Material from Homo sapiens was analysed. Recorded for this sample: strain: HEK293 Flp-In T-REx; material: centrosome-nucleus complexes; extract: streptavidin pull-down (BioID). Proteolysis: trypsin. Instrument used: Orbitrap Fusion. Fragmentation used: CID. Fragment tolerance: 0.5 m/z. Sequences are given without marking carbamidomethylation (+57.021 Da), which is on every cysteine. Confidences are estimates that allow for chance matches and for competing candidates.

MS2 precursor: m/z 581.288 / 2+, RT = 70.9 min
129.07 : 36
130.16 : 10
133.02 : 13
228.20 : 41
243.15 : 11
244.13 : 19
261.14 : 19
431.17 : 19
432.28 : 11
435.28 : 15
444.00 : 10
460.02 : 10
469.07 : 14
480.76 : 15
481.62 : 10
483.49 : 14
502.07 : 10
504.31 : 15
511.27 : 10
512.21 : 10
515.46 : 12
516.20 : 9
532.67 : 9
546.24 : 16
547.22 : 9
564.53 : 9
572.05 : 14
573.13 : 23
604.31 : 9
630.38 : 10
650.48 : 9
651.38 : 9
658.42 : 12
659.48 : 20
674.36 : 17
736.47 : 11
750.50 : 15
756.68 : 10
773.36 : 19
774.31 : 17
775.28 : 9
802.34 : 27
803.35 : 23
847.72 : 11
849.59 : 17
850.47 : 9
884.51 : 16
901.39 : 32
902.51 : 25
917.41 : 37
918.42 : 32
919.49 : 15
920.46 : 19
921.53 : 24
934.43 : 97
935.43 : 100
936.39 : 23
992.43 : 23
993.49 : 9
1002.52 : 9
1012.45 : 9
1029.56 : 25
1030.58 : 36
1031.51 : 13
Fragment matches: y1 (133.02), b2 (228.20), y2-H2O (243.15), y2-NH3 (244.13), y2 (261.14), y4 (504.31), b4 (511.27), y5 (651.38), b5 (658.42), b6 (773.36), b7-NH3 (884.51), b7 (901.39), y7-NH3 (917.41), y7 (934.43), b8 (1029.56)
Top candidate: KVPWFDQQN
Match probability: 99%
Other possibilities: nothing close
Mods: none
Formula: C54H76N14O15
Theoretical neutral mass: 1160.5615 Da
Intensity explained: 31%
Backbone bonds with an ion: 6 of 8
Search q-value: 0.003
Protein match: Histone H1.10 (H1-10, Q92522)
Residues: 76-84
Taxon: Homo sapiens
Cleavage: one end was not made by the enzyme